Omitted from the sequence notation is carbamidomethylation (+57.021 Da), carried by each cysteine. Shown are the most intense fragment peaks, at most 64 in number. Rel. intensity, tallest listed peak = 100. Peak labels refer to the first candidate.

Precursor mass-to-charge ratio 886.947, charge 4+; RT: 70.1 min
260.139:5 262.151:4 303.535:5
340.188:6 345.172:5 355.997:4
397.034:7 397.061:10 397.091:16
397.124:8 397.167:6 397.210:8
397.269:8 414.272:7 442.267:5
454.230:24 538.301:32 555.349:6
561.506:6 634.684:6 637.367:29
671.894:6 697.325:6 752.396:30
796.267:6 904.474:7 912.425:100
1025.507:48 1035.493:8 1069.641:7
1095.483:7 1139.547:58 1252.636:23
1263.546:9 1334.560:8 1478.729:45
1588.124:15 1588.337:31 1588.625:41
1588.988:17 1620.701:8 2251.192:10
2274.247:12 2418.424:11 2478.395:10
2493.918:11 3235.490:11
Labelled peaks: y4 538.301, y5 637.367, y6 752.396, y7 912.425, y8 1025.507, y9 1139.547, y10 1252.636, y12 1478.729, b4 442.267, b5 555.349, b10 1069.641, b16(2+) 904.474, a4 414.272, int PEI 340.188, int PEIN 454.230
Candidate: AKELITGISRPSYM(ox)IMCVPEINLCDVSLYR
Confidence in the match: low, 50%
Alternative assignments: AKELITGISRPSYMIM(ox)CVPEINLCDVSLYR, very low, 35%

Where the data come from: In terms of species, the sample is from Schistosoma mansoni. The sample: material: esophageal fragment; time: adult, 45 days after mouse infection. Proteins were digested with trypsin.